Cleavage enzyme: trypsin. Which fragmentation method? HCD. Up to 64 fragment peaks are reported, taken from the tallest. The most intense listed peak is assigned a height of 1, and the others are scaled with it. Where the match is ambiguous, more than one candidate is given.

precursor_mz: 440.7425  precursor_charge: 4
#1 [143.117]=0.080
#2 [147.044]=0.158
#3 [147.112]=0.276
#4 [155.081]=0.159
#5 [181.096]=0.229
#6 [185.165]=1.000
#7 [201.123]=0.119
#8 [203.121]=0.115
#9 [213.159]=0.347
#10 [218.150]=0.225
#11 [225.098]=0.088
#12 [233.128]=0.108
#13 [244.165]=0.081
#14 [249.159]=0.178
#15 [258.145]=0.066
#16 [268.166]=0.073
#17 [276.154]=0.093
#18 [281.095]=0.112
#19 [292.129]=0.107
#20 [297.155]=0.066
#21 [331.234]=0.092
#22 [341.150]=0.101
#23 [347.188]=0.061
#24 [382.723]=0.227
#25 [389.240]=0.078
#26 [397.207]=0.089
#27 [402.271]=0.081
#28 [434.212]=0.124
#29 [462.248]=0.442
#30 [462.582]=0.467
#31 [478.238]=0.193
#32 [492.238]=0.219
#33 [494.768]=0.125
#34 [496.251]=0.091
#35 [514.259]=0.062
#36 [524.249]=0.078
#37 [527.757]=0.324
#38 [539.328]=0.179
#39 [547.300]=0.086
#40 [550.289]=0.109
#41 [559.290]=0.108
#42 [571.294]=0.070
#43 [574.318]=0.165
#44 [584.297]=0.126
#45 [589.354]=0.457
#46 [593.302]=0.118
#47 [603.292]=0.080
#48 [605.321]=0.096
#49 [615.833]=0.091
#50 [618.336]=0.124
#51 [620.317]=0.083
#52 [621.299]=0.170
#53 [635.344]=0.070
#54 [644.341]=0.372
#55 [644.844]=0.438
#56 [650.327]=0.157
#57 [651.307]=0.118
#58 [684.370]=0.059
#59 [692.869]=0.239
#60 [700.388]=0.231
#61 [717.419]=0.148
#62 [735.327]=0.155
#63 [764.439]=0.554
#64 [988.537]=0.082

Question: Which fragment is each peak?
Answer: y1 = 147.112 | y2 = 218.150 | y3 = 331.234 | y4 = 402.271 | y5 = 539.328 | y7 = 764.439 | y7++ = 382.723 | y9 = 988.537 | y9++ = 494.768 | y10++ = 559.290 | y11++ = 615.833 | y12++ = 644.341 | y13++ = 692.869 | y13+++ = 462.248 | b2 = 213.159 | y2-NH3 = 201.123 | y10-H2O++ = 550.289 | a2 = 185.165 | internal PG = 155.081 | internal SH = 225.098 | internal PGL = 268.166 | internal PGLE = 397.207 | internal PQHA = 434.212 | internal PQHAL = 547.300 | internal PQHALA = 618.336 | internal PGLESH = 621.299 | y13+++ M+1 = 462.582 | y12++ M+1 = 644.844

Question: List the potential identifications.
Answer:
#1 VIYPGLESHPQHALAK [0.99]

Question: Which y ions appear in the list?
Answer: y1, y2, y3, y4, y5, y7, y9, y10, y11, y12 and y13.

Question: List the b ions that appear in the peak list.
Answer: b2.

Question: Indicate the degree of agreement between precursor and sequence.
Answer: Calc. m/z 440.7427, error -0.5 ppm.